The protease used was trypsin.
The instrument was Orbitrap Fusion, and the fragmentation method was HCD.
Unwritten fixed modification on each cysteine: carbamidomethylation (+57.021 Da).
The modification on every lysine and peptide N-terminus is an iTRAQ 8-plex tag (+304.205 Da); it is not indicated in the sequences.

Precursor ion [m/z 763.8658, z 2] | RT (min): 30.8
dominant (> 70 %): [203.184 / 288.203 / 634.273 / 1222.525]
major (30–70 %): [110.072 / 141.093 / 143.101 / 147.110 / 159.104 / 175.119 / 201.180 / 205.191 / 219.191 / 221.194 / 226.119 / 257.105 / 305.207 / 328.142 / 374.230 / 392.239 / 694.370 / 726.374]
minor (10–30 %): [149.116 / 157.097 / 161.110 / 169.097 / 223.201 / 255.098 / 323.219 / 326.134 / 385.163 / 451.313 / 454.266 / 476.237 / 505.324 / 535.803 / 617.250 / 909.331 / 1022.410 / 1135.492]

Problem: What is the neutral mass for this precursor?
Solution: Computed: 1525.717 Da. Method: (m/z − 1.00728) × 2.

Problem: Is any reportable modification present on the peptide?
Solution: No, there is none to report.

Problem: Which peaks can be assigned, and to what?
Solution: 175.12 [y1 +R], 634.27 [y5], 909.33 [y7 +CD], 1022.41 [y8 +L], 1135.49 [y9 +L], 392.24 [b1 +S], 505.32 [b2 +L], 617.25 [y5-NH3]

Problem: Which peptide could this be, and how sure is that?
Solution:
1. SLLCDNGQCR [99%]

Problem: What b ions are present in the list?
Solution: b1 and b2.